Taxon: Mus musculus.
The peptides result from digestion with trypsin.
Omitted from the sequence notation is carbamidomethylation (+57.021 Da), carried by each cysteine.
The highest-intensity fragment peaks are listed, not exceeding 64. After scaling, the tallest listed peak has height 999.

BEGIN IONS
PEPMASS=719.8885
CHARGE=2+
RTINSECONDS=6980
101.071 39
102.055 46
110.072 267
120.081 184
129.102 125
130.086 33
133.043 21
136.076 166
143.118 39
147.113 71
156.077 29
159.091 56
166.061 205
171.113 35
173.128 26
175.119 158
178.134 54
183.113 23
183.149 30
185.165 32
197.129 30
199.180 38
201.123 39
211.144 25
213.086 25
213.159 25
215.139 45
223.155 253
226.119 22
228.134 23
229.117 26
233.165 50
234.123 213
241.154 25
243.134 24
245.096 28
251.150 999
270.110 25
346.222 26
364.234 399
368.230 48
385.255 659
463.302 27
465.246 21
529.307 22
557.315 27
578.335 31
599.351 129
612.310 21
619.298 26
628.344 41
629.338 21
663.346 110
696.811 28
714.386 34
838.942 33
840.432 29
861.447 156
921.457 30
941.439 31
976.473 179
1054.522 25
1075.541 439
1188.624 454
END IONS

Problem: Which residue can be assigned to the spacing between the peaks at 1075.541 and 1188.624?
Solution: It works out to 113.083, which fits leucine or isoleucine (L/I) (residue mass 113.084).

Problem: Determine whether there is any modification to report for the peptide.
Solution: Negative.

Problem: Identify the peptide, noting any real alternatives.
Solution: LHIVDFDVDPLR, probability 99%

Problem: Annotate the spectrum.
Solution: y1 at 175.12, y3 at 385.26, y5 at 599.35, y7 at 861.45, y8 at 976.47, y9 at 1075.54, y10 at 1188.62, y11++ at 663.35, b2 at 251.15, b3 at 364.23, b4 at 463.30, b5 at 578.34, b7 at 840.43, b9 at 1054.52, y3-NH3 at 368.23, b3-H2O at 346.22, a2 at 223.16, internal PL-CO at 183.15, internal IV-CO at 185.17, internal PL at 211.14, internal DP at 213.09, internal IV at 213.16, internal HIVD at 465.25, Imm-H at 110.07, Imm-F at 120.08

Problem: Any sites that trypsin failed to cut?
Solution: No.

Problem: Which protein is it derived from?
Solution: Sodium-coupled monocarboxylate transporter 2 (Slc5a12, Q49B93), residues 223 to 234.